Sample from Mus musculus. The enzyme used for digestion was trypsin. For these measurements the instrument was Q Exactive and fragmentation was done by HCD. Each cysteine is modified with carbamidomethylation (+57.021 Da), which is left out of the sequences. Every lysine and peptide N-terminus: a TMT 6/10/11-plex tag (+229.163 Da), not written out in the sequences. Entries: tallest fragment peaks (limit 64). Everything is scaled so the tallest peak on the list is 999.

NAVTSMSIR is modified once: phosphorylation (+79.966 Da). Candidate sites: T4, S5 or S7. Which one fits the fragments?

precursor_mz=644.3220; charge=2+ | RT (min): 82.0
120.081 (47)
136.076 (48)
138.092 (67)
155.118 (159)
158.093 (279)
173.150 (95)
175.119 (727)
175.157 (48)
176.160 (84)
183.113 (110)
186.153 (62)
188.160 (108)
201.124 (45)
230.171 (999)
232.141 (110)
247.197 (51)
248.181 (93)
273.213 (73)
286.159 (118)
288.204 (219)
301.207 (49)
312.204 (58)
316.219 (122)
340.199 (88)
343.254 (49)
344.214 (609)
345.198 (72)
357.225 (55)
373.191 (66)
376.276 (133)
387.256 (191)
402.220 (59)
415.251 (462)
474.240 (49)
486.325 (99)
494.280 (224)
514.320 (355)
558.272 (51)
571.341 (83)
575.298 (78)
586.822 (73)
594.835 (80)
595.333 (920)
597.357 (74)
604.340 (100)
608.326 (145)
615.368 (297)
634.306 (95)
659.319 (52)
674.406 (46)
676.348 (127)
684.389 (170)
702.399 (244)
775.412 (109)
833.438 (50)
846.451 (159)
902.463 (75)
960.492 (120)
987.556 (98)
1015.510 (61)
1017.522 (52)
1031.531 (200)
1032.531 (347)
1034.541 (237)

Fits S7, not S5: b5 at 702.399 and b6 at 833.438. When tested against b4 at 615.368, b5 at 702.399 and b6 at 833.438, the placement at S7 holds and the placement at T4 does not. With the modification at S7, the peptide reads NAVTSMS[Phospho]IR.

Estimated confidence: 99%
Labelled peaks:
y1	175.119
y2	288.204
b1	344.214
b2	415.251
b3	514.320
b4	615.368
b5	702.399
b6	833.438
y1-NH3	158.093
y3-H3PO4	357.225
y5-H3PO4	575.298
y6-H3PO4	676.348
y7-H3PO4	775.412
y8-H3PO4	846.451
b4-H2O	597.357
b5-H2O	684.389
b7-H3PO4	902.463
a1	316.219
a2	387.256
a3	486.325
a5	674.406
parent-H3PO4++	595.333
int VT-H2O	183.113
int VT	201.124
intact tag	230.171